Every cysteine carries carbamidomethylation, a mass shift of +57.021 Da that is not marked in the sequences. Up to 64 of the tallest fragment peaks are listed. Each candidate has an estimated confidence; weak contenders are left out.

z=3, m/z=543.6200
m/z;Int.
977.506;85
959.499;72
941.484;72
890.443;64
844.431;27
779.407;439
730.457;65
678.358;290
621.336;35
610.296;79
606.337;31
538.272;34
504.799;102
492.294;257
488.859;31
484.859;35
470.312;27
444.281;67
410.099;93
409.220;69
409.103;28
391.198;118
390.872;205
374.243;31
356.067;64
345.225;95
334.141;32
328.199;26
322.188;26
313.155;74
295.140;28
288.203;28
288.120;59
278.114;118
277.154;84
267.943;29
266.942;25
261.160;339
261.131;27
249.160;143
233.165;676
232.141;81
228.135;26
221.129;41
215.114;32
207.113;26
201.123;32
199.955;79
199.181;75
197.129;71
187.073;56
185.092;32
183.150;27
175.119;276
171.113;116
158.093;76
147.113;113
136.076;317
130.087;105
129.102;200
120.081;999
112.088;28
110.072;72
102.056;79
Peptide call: LFIYNPTTGEFLGR as its M+1 isotope (prob. 85%)
Neutral mass: 1627.838 Da (M+1 peak)
Labelled peaks:
175.119  y1
232.141  y2
345.225  y3
492.294  y4
621.336  y5
678.358  y6
779.407  y7
977.506  y9
261.160  b2
374.243  b3
158.093  y1-NH3
215.114  y2-NH3
328.199  y3-NH3
959.499  y9-H2O
233.165  a2
171.113  int LG
187.073  int GE
249.160  int IY-CO
277.154  int IY
278.114  int YN
288.120  int TGE
334.141  int GEF
391.198  int IYN
102.056  immonium E
112.088  immonium R-NH3
120.081  immonium F
136.076  immonium Y

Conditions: The sample was sourced from Homo sapiens. Recorded for this sample: material: ejaculated spermatozoa. Enzyme used for proteolysis: trypsin. The spectra were recorded with HCD fragmentation.